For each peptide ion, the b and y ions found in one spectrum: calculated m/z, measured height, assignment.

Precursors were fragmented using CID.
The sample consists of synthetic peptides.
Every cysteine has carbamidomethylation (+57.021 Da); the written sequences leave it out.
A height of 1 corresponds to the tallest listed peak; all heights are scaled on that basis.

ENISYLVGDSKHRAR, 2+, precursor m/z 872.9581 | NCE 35
> 754.443|1.00 = y6
> 808.437|0.41 = y14²⁺
> 991.473|0.10 = b9
> 720.356|0.10 = b6
> 819.425|0.07 = b7
> 1570.797|0.07 = b14
> 751.415|0.06 = y13²⁺
> 785.902|0.05 = b14²⁺
> 926.492|0.05 = y8
> 569.826|0.04 = y10²⁺
> 607.272|0.04 = b5
> 539.316|0.03 = y4
> 1078.505|0.03 = b10
> 651.357|0.03 = y11²⁺
> 1499.760|0.03 = b13
> 667.411|0.03 = y5
> 1025.560|0.02 = y9
> 402.257|0.02 = y3
> 750.384|0.02 = b13²⁺
> 513.284|0.02 = y9²⁺
> 1138.644|0.02 = y10
> 357.177|0.02 = b3
> 463.749|0.01 = y8²⁺
> 672.333|0.01 = b12²⁺
> 444.209|0.01 = b4
> 435.239|0.01 = y7²⁺
> 1301.707|0.01 = y11
> 1388.739|0.01 = y12
> 876.446|0.01 = b8
> 1206.600|0.01 = b11
> 246.156|0.01 = y2
> 244.093|0.01 = b2
> 1501.823|0.01 = y13
> 1343.659|0.01 = b12

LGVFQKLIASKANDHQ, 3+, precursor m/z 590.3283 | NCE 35
> 811.954|1.00 = b15²⁺
> 750.402|0.63 = y13²⁺
> 584.242|0.31 = y5
> 743.425|0.26 = b14²⁺
> 828.447|0.25 = y15²⁺
> 799.369|0.18 = y7
> 676.868|0.13 = y12²⁺
> 612.838|0.13 = y11²⁺
> 786.487|0.13 = b7
> 435.707|0.12 = y8²⁺
> 870.406|0.12 = y8
> 899.571|0.11 = b8
> 970.608|0.09 = b9
> 400.188|0.08 = y7²⁺
> 284.135|0.08 = y2
> 548.791|0.08 = y10²⁺
> 513.205|0.08 = y4
> 628.890|0.07 = b12²⁺
> 712.337|0.06 = y6
> 492.249|0.06 = y9²⁺
> 1057.641|0.06 = b10
> 270.181|0.05 = b3
> 545.308|0.05 = b5
> 673.403|0.04 = b6
> 983.490|0.04 = y9
> 356.672|0.03 = y6²⁺
> 685.911|0.02 = b13²⁺
> 529.324|0.02 = b10²⁺
> 393.747|0.02 = b7²⁺
> 417.250|0.02 = b4
> 1096.575|0.02 = y10
> 399.162|0.01 = y3
> 450.289|0.01 = b8²⁺
> 171.113|0.01 = b2
> 337.205|0.01 = b6²⁺
> 257.106|0.01 = y4²⁺
> 1224.670|0.01 = y11
> 1185.735|0.01 = b11
> 1485.842|0.01 = b14
> 200.085|0.01 = y3²⁺
> 292.625|0.01 = y5²⁺

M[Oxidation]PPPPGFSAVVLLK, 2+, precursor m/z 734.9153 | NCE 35
> 612.871|1.00 = y12²⁺
> 1224.735|0.13 = y12
> 564.345|0.10 = y11²⁺
> 515.818|0.06 = y10²⁺
> 1030.630|0.06 = y10
> 1127.682|0.05 = y11
> 661.398|0.03 = y13²⁺
> 1096.550|0.01 = b11
> 245.095|0.01 = b2
> 933.577|0.01 = y9
> 373.281|0.01 = y3
> 1209.634|0.01 = b12
> 342.148|0.01 = b3
> 876.555|0.01 = y8
> 1322.718|0.01 = b13
> 1321.788|0.01 = y13
> 997.481|0.01 = b10
> 260.197|0.01 = y2
> 472.349|0.01 = y4
> 898.413|0.01 = b9
> 642.455|0.01 = y6
> 439.201|0.01 = b4
> 571.418|0.01 = y5
> 729.487|0.01 = y7
> 593.275|0.01 = b6
> 827.376|0.01 = b8
> 438.781|0.01 = y8²⁺
> 536.254|0.01 = b5
> 467.292|0.01 = y9²⁺

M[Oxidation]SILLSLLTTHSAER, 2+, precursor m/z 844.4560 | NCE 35
> 1114.585|1.00 = y10
> 801.385|0.82 = y7
> 914.469|0.72 = y8
> 1227.669|0.50 = y11
> 1027.553|0.39 = y9
> 700.337|0.36 = y6
> 599.290|0.29 = y5
> 1340.753|0.25 = y12
> 462.231|0.21 = y4
> 348.159|0.18 = b3
> 670.880|0.14 = y12²⁺
> 727.422|0.12 = y13²⁺
> 461.243|0.08 = b4
> 1513.793|0.06 = b14
> 887.527|0.06 = b8
> 774.443|0.05 = b7
> 614.338|0.05 = y11²⁺
> 661.359|0.05 = b6
> 1226.681|0.05 = b11
> 574.327|0.05 = b5
> 757.400|0.04 = b14²⁺
> 1313.713|0.04 = b12
> 375.199|0.04 = y3
> 557.796|0.03 = y10²⁺
> 988.575|0.03 = b9
> 770.938|0.02 = y14²⁺
> 1384.750|0.02 = b13
> 1453.837|0.01 = y13
> 304.162|0.01 = y2
> 657.360|0.01 = b12²⁺
> 514.280|0.01 = y9²⁺
> 1089.622|0.01 = b10
> 457.738|0.01 = y8²⁺
> 401.196|0.01 = y7²⁺
> 1540.869|0.01 = y14
> 235.075|0.01 = b2

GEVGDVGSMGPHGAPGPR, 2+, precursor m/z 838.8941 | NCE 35
> 1120.532|1.00 = y12
> 610.304|0.72 = y13²⁺
> 845.438|0.69 = y9
> 1251.542|0.62 = b14
> 745.862|0.57 = y16²⁺
> 426.246|0.56 = y4
> 554.305|0.53 = y6
> 788.416|0.44 = y8
> 976.478|0.34 = y10
> 1123.484|0.34 = b12
> 696.328|0.33 = y15²⁺
> 1063.510|0.29 = y11
> 1219.600|0.17 = y13
> 560.769|0.15 = y12²⁺
> 1180.505|0.14 = b13
> 497.283|0.14 = y5
> 667.817|0.09 = y14²⁺
> 1391.648|0.09 = y15
> 557.257|0.07 = b6
> 691.363|0.07 = y7
> 458.188|0.06 = b5
> 889.372|0.04 = b10
> 701.310|0.04 = b8
> 1334.627|0.04 = y14
> 532.259|0.04 = y11²⁺
> 272.172|0.04 = y2
> 488.743|0.03 = y10²⁺
> 810.383|0.03 = y17²⁺
> 614.278|0.03 = b7
> 1405.616|0.03 = b16
> 329.193|0.02 = y3
> 423.222|0.02 = y9²⁺
> 343.161|0.02 = b4
> 286.140|0.02 = b3
> 1348.595|0.02 = b15
> 1502.669|0.01 = b17
> 1490.717|0.01 = y16
> 751.838|0.01 = b17²⁺
> 986.425|0.01 = b11
> 703.312|0.01 = b16²⁺
> 626.275|0.01 = b14²⁺
> 562.245|0.01 = b12²⁺
> 832.351|0.01 = b9

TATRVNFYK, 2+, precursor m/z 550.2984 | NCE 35
> 953.484|1.00 = b8
> 790.421|0.95 = b7
> 643.352|0.24 = b6
> 310.176|0.24 = y2
> 927.505|0.14 = y7
> 464.256|0.14 = y7²⁺
> 457.245|0.12 = y3
> 499.775|0.09 = y8²⁺
> 529.309|0.09 = b5
> 430.241|0.06 = b4
> 670.356|0.06 = y5
> 395.714|0.06 = b7²⁺
> 571.287|0.05 = y4
> 477.246|0.02 = b8²⁺
> 826.457|0.02 = y6
> 173.092|0.02 = b2
> 413.732|0.01 = y6²⁺
> 998.542|0.01 = y8
> 322.180|0.01 = b6²⁺
> 274.140|0.01 = b3
> 265.158|0.01 = b5²⁺
> 215.624|0.01 = b4²⁺
> 286.147|0.01 = y4²⁺

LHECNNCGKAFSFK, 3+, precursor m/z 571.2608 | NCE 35
> 731.316|1.00 = y12²⁺
> 251.150|0.22 = b2
> 666.795|0.18 = y11²⁺
> 599.319|0.09 = y5
> 528.282|0.07 = y4
> 784.435|0.07 = y7
> 380.193|0.06 = b3
> 540.224|0.05 = b4
> 381.213|0.05 = y3
> 768.309|0.05 = b6
> 783.335|0.05 = b13²⁺
> 799.846|0.04 = y13²⁺
> 464.674|0.04 = b7²⁺
> 985.361|0.03 = b8
> 727.414|0.03 = y6
> 709.801|0.02 = b12²⁺
> 557.232|0.02 = b9²⁺
> 472.737|0.02 = y8²⁺
> 586.779|0.02 = y10²⁺
> 928.340|0.02 = b7
> 654.266|0.02 = b5
> 294.181|0.02 = y2
> 592.750|0.01 = b10²⁺
> 384.658|0.01 = b6²⁺
> 190.600|0.01 = b3²⁺
> 666.285|0.01 = b11²⁺
> 944.466|0.01 = y8
> 493.184|0.01 = b8²⁺
> 327.637|0.01 = b5²⁺
> 1058.509|0.01 = y9
> 364.211|0.01 = y6²⁺
> 300.163|0.01 = y5²⁺
> 270.615|0.01 = b4²⁺
> 1172.552|0.01 = y10
> 1113.456|0.01 = b9
> 191.110|0.01 = y3²⁺
> 1332.582|0.01 = y11
> 1184.494|0.01 = b10

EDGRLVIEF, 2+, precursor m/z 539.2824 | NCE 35
> 456.743|1.00 = b8²⁺
> 783.436|0.62 = b7
> 408.213|0.45 = y3
> 912.479|0.45 = b8
> 166.086|0.37 = y1
> 670.352|0.36 = b6
> 295.129|0.35 = y2
> 507.281|0.27 = y4
> 392.222|0.21 = b7²⁺
> 417.248|0.13 = y7²⁺
> 571.283|0.08 = b5
> 833.488|0.06 = y7
> 245.077|0.05 = b2
> 458.199|0.05 = b4
> 776.466|0.02 = y6
> 620.365|0.02 = y5
> 388.737|0.02 = y6²⁺
> 948.515|0.02 = y8
> 286.145|0.01 = b5²⁺
> 302.098|0.01 = b3

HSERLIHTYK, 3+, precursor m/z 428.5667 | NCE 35
> 569.294|1.00 = b9²⁺
> 411.224|0.93 = y3
> 573.817|0.84 = y9²⁺
> 487.762|0.46 = b8²⁺
> 465.780|0.26 = y7²⁺
> 510.242|0.24 = b4
> 147.113|0.22 = y1
> 437.238|0.17 = b7²⁺
> 530.301|0.15 = y8²⁺
> 368.709|0.14 = b6²⁺
> 548.283|0.13 = y4
> 310.176|0.11 = y2
> 387.729|0.08 = y6²⁺
> 736.410|0.08 = b6
> 225.098|0.06 = b2
> 255.625|0.05 = b4²⁺
> 354.141|0.04 = b3
> 312.167|0.03 = b5²⁺
> 774.451|0.03 = y6
> 331.187|0.03 = y5²⁺
> 661.367|0.02 = y5
> 623.326|0.01 = b5
> 873.469|0.01 = b7
> 177.574|0.01 = b3²⁺
> 974.517|0.01 = b8
> 206.116|0.01 = y3²⁺
> 930.552|0.01 = y7

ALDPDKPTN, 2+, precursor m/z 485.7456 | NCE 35
> 671.336|1.00 = y6
> 786.363|0.68 = y7
> 300.155|0.64 = b3
> 393.685|0.52 = y7²⁺
> 185.128|0.28 = b2
> 336.172|0.17 = y6²⁺
> 838.430|0.08 = b8
> 331.161|0.07 = y3
> 640.330|0.06 = b6
> 450.227|0.03 = y8²⁺
> 574.283|0.02 = y5
> 459.256|0.02 = y4
> 512.235|0.01 = b5
> 397.208|0.01 = b4
> 419.719|0.01 = b8²⁺
> 737.383|0.01 = b7
> 230.132|0.01 = y4²⁺
> 234.108|0.01 = y2
> 369.195|0.01 = b7²⁺
> 899.447|0.01 = y8